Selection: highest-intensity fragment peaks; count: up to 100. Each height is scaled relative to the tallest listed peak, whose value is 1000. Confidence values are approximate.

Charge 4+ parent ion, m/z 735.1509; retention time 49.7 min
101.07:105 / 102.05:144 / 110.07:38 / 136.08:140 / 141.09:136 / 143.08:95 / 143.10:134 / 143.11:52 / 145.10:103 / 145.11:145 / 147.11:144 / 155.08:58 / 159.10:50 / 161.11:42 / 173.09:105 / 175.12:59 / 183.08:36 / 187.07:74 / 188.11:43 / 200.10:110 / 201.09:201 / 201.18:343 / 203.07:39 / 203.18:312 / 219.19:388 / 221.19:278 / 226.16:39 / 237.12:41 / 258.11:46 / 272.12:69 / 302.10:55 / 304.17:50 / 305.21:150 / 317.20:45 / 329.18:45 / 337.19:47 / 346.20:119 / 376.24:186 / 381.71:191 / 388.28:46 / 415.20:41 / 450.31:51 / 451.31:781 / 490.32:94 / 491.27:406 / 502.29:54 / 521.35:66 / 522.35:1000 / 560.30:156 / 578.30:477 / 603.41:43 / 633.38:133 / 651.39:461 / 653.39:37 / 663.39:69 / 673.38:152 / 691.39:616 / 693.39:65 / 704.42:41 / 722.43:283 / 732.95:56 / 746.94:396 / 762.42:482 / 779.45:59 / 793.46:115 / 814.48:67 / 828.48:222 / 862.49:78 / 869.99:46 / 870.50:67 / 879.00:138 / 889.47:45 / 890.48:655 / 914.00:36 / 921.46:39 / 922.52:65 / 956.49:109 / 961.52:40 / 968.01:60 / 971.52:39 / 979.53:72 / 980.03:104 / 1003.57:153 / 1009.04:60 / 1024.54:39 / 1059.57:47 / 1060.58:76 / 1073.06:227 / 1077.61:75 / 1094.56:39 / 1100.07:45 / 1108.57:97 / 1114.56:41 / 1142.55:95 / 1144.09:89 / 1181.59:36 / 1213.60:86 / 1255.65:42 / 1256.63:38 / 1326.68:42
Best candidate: [iTRAQ8plex]-AN[Deamidated]SLAQLGK[iTRAQ8plex]YTSDGEAAEAK[iTRAQ8plex] - high
Modifications: an iTRAQ 8-plex tag on the N-terminus, deamidation on N2, an iTRAQ 8-plex tag on K9 and an iTRAQ 8-plex tag on K20; Monoisotopic mass: 2936.5859 Da; Mass error: -3.9 ppm; Intensity explained: 70%; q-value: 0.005; Neutral mass: 2936.574 Da; Order not fixed by the main ion series: none
Peak labels: 451.31 = y1, 226.16 = y1²⁺, 522.35 = y2, 651.39 = y3, 722.43 = y4, 793.46 = y5, 922.52 = y6, 979.53 = y7, 1094.56 = y8, 1181.59 = y9, 968.01 = y13²⁺, 1024.54 = y14²⁺, 376.24 = b1, 491.27 = b2, 578.30 = b3, 691.39 = b4, 762.42 = b5, 890.48 = b6, 1003.57 = b7, 1060.58 = b8, 746.94 = b9²⁺, 828.48 = b10²⁺, 879.00 = b11²⁺, 980.03 = b13²⁺, 1073.06 = b15²⁺, 1108.57 = b16²⁺, 1144.09 = b17²⁺, 633.38 = y3-H2O, 317.20 = y3-H2O²⁺, 704.42 = y4-H2O, 961.52 = y7-H2O, 560.30 = b3-H2O, 673.38 = b4-H2O, 869.99 = b11-H2O²⁺, 870.50 = b11-NH3²⁺, 914.00 = b12-NH3²⁺, 971.52 = b13-NH3²⁺, 1100.07 = b16-NH3²⁺, 663.39 = a4, 862.49 = a6, 143.08 = internal-AA, 173.09 = internal-EA-CO, 183.08 = internal-EA-H2O, 187.07 = internal-GE, 200.10 = internal-AQ, 201.09 = internal-EA, 203.07 = internal-N[Deamidated]S, 258.11 = internal-GEA, 272.12 = internal-EAA, 302.10 = internal-DGE, 490.32 = internal-GK[iTRAQ8plex], 603.41 = internal-LGK[iTRAQ8plex], 653.39 = internal-GK[iTRAQ8plex]Y, 101.07 = imm Q, 102.05 = imm E, 136.08 = imm Y

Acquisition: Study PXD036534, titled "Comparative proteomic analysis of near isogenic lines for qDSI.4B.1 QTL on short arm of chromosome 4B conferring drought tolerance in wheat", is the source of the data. Species: Triticum aestivum. Recorded for this sample: strain: near-isogenic line pair qDSI.4B.1-8; material: flag leaf; time: 7 days after anthesis; fraction: 8. Digestion of the proteins employed trypsin. Acquisition instrument: Q Exactive HF.